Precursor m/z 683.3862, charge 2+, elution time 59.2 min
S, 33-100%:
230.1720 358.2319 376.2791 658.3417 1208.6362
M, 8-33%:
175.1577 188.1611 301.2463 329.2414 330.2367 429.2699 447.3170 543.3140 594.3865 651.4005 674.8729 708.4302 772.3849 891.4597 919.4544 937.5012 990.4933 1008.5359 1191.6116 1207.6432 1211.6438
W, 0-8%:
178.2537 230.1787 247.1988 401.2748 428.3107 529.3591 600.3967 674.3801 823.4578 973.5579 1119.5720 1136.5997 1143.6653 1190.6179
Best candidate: (+229.16)-QANDNFAK(+229.16), 0.99
Modifications: a TMT 6/10/11-plex tag on the N-terminus and a TMT 6/10/11-plex tag on K8
Chemical formula: C54[13C]8H98N14[15N]2O18
Calculated monoisotopic mass: 1364.7454 Da
Error: +9.1 ppm
Bonds covered: 7 of 7
Protein: Probable membrane transporter protein (Dhaf_3156, B8G1C6)
Protein positions: 143-150
Taxon: Desulfitobacterium hafniense
Precursor neutral mass: 1364.758 Da
Order not fixed by the main ion series: none
Matched peaks:
230.1720 tag ion
330.2367 a1
358.2319 b1
376.2791 y1
401.2748 a2
429.2699 b2
447.3170 y2
543.3140 b3
594.3865 y3
658.3417 b4
674.3801 precursor-H2O^2
674.8729 precursor-NH3^2
708.4302 y4
772.3849 b5
823.4578 y5
891.4597 a6
919.4544 b6
937.5012 y6
990.4933 b7
1008.5359 y7

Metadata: Sample organism: Desulfitobacterium hafniense DCB-2. Sample conditions: strain: DCB-2; material: cells; extract: OFF-Gel peptide fraction; fraction: 07. The protein sample was treated with trypsin for digestion. The fragmentation method was HCD, and the measurements were made on Orbitrap Fusion Lumos.